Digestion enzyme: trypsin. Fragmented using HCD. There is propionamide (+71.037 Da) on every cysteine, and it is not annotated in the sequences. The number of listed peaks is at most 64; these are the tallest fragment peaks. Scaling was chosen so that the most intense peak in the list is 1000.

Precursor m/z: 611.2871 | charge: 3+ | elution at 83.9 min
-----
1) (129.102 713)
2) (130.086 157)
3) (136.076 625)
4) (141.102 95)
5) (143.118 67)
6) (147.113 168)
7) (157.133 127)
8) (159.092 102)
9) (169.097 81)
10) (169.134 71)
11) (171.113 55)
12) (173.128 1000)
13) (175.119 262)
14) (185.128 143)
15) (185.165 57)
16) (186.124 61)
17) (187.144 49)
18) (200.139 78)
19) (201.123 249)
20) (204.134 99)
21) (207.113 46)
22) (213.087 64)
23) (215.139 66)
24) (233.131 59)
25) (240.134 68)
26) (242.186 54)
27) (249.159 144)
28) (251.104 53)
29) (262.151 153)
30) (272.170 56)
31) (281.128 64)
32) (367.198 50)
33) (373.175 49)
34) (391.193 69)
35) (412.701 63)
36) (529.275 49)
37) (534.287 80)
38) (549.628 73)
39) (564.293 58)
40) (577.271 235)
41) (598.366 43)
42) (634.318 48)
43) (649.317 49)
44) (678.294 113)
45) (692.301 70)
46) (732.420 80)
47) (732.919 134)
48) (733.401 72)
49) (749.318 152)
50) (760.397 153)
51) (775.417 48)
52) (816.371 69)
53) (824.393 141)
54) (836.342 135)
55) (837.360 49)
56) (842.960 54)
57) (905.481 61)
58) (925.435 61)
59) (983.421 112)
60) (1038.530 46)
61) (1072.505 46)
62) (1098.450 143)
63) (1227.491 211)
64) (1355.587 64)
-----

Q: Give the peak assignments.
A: 173.128 a2, 136.076 immonium Y, 175.119 y1, 201.123 b2, 577.271 y4, 1227.491 y10, 262.151 y2, 749.318 y6, 1098.450 y9, 678.294 y11++, 983.421 y8, 159.092 immonium W, 692.301 y5, 391.193 y3, 816.371 y13++, 1355.587 y11, 242.186 int. LK

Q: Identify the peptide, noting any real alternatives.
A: TVYLKEDFSGDWESR
Reliability: near certain, 99%